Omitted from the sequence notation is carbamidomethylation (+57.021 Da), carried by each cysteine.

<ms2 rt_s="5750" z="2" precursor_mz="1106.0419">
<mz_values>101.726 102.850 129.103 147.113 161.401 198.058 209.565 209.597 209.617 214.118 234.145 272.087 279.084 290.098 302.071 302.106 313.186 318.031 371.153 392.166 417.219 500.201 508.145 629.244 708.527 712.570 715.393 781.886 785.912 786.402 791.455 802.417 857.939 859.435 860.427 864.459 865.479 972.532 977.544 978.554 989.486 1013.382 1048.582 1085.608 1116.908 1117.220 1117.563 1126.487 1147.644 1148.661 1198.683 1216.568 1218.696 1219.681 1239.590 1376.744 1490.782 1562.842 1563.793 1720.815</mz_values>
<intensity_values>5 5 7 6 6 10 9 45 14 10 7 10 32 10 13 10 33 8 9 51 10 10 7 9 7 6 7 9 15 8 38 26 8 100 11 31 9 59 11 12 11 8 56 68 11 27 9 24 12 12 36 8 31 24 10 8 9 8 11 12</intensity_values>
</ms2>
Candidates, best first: {"MM(ox)IVDDEYIIIGSANINQR": 0.65, "M(ox)MIVDDEYIIIGSANINQR": 0.30}
Positional isomers that this scan does not fully resolve.
Measured neutral mass: 2210.069 Da
Identified fragments (first sequence): {"y8": 859.435, "y10": 1085.608, "y9": 972.532, "b3": 392.166, "y11": 1198.683, "b2": 279.084, "y7": 802.417, "b9": 1126.487, "y3": 417.219, "y13": 1490.782, "b8": 1013.382, "y6": 715.393}

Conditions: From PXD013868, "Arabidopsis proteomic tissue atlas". Organism of origin: Arabidopsis thaliana. Conditions of this sample: strain: Columbia-0; genotype: wild type. The peptides come from proteins digested with trypsin. Fragmentation: HCD; instrument: Q Exactive HF.